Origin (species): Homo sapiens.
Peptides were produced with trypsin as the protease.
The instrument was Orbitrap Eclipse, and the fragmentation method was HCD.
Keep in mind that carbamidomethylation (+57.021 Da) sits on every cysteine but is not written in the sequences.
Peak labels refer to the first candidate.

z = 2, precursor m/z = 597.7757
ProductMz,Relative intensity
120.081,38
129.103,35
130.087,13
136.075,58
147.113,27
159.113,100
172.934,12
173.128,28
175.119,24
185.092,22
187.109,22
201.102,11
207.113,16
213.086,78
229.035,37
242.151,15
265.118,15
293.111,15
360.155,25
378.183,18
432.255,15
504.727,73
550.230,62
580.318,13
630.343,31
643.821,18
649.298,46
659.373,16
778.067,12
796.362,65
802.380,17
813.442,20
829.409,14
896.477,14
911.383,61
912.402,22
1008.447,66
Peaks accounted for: 147.113 y1, 378.183 y3, 550.230 y5, 649.298 y6, 796.362 y7, 1008.447 y9, 504.727 y9++, 187.109 b2, 129.103 y1-H2O, 130.087 y1-NH3, 159.113 a2, 185.092 PD-CO internal, 213.086 PD internal, 360.155 PDF internal, 120.081 Imm-F
Likeliest peptide: SVPDFVGDACK, secure, 99%
Molecular formula: C51H79N13O18S
Share of listed intensity explained: 59%
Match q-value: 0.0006
From protein: Major vault protein (MVP, Q14764)
Taxon: Homo sapiens
Neutral mass: 1193.537 Da
Termini: one end was not made by the enzyme